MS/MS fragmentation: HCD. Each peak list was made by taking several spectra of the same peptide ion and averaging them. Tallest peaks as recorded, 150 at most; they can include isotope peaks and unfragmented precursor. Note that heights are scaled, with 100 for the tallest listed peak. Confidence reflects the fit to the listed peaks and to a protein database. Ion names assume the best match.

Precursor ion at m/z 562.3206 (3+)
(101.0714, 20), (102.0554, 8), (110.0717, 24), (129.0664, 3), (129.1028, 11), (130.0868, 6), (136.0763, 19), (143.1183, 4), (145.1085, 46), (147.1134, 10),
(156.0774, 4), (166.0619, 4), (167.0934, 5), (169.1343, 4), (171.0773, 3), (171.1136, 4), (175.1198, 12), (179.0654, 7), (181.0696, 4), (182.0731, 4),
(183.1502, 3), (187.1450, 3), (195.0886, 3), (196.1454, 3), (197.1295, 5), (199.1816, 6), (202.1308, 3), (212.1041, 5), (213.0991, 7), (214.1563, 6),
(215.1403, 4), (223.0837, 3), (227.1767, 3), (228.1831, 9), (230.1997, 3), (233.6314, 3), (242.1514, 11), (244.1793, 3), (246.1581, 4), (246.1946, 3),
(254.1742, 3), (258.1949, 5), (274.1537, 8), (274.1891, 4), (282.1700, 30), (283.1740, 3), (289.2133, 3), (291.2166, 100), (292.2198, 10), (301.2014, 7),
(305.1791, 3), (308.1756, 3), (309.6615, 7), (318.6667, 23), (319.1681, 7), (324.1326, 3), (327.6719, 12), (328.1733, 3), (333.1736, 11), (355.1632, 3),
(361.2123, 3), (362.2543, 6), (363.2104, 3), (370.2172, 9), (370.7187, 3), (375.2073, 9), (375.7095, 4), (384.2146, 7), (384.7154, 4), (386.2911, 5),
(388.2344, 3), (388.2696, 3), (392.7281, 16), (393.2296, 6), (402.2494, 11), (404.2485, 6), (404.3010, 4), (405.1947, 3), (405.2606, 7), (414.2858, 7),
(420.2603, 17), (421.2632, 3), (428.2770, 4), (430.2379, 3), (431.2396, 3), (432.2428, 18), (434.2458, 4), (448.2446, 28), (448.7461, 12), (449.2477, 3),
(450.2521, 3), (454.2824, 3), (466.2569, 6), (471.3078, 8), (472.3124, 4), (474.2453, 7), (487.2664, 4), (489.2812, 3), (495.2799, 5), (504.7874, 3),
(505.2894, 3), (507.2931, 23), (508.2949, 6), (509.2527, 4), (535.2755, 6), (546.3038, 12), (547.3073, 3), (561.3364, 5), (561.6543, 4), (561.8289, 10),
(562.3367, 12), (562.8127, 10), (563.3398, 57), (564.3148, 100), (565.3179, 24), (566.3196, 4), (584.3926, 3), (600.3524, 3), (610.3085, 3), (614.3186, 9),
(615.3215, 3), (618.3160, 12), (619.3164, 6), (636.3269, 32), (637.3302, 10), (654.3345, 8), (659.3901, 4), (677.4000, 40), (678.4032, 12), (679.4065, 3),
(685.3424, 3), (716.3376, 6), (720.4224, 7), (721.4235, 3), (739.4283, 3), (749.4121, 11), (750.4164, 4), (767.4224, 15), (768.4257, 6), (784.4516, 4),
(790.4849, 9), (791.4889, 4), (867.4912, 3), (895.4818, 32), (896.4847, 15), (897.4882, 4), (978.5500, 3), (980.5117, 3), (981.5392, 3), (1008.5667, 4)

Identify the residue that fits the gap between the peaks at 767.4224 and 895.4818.
A gap of 128.0594 fits glutamine (Q), residue mass 128.0586.

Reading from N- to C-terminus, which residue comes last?
Lysine, written K.

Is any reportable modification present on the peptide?
Yes; an iTRAQ 4-plex tag on the N-terminus and an iTRAQ 4-plex tag on K13.

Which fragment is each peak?
291.22 y1 +K(itraq4), 420.26 y2 +E, 507.29 y3 +S, 564.31 y4 +G, 677.40 y5 +L, 790.48 y6 +I, 282.17 b1 +(itraq4)-H, 466.26 b3 +PS, 233.63 b3^2, 654.33 b5 +ST, 327.67 b5^2, 767.42 b6 +L, 384.21 b6^2, 895.48 b7 +Q, 448.24 b7^2, 1008.57 b8 +I, 504.79 b8^2, 274.19 y1-NH3, 402.25 y2-H2O, 489.28 y3-H2O, 546.30 y4-H2O, 659.39 y5-H2O, 361.21 b2-H2O, 535.28 b4-H2O, 636.33 b5-H2O, 318.67 b5-H2O^2, 749.41 b6-H2O, 375.21 b6-H2O^2, 254.17 a1, 739.43 a6, 867.49 a7, 143.12 int. LG-CO, 171.11 int. LG, 187.15 int. TL-CO, 197.13 int. TL-H2O, 199.18 int. IL-CO, 214.16 int. LQ-CO, 215.14 int. TL, 227.18 int. IL, 242.15 int. LQ, 430.24 int. STLQ, 614.32 int. PSSTLQ, 101.07 immonium Q, 102.06 immonium E, 110.07 immonium H, 145.11 intact tag, 283.17 b1 isotope, 292.22 y1 isotope, 319.17 b5-H2O^2 isotope, 328.17 b5^2 isotope, 375.71 b6-H2O^2 isotope, 384.72 b6^2 isotope, 421.26 y2 isotope, 448.75 b7^2 isotope, 449.25 b7^2 2nd isotope, 505.29 b8^2 isotope, 508.29 y3 isotope, 547.31 y4-H2O isotope, 565.32 y4 isotope, 566.32 y4 2nd isotope, 615.32 int. PSSTLQ isotope, 637.33 b5-H2O isotope, 678.40 y5 isotope, 679.41 y5 2nd isotope, 750.42 b6-H2O isotope, 768.43 b6 isotope, 791.49 y6 isotope, 896.48 b7 isotope, 897.49 b7 2nd isotope

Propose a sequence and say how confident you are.
- (itraq4)-HPSSTLQILGSEK(itraq4) - 0.99

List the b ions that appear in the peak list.
b1, b3, b5, b6, b7 and b8.

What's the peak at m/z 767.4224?
The signal at m/z 767.4224 corresponds to b6, namely the first 6 residues (HPSSTL), charge 1+.

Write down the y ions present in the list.
y1, y2, y3, y4, y5 and y6.